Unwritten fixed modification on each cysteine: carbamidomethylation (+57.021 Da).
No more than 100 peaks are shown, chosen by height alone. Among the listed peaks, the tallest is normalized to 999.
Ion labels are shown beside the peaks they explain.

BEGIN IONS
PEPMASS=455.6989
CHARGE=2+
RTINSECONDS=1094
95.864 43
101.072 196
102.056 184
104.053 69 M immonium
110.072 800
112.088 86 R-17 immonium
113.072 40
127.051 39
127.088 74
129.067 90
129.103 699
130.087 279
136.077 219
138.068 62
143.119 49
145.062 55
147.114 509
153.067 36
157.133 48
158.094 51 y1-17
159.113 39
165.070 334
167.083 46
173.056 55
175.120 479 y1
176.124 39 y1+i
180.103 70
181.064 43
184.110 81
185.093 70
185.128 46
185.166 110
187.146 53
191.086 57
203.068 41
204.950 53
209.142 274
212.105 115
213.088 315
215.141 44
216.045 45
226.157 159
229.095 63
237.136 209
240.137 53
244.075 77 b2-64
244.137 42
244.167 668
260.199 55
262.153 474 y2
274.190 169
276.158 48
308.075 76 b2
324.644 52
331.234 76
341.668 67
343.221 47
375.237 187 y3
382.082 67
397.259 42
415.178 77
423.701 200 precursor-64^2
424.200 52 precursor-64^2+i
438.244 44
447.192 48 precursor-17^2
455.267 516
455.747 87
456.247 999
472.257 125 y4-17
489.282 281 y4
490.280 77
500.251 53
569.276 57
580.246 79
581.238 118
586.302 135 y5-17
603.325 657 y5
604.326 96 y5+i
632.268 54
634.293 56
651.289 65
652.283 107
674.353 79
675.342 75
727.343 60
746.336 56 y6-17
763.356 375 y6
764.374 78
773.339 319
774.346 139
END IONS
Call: M[+15.9949]CNNLSR [99%]
PTMs: oxidation on M1; Molecular formula: C33H59N13O13S2; Monoisotopic mass: 909.3797 Da; Explained intensity: 26%; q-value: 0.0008; Measured neutral mass: 909.383 Da

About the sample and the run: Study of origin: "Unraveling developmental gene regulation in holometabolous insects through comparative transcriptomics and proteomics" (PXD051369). Taxonomy: Bombyx mori. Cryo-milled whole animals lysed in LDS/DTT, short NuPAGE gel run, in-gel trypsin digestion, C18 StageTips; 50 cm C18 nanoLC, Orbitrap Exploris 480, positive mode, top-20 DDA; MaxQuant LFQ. Conditions of this sample: material: whole animal; time: egg, freshly laid (white); stage: egg. Protease for the digest: trypsin. Recorded with HCD fragmentation (instrument: Orbitrap Exploris 480).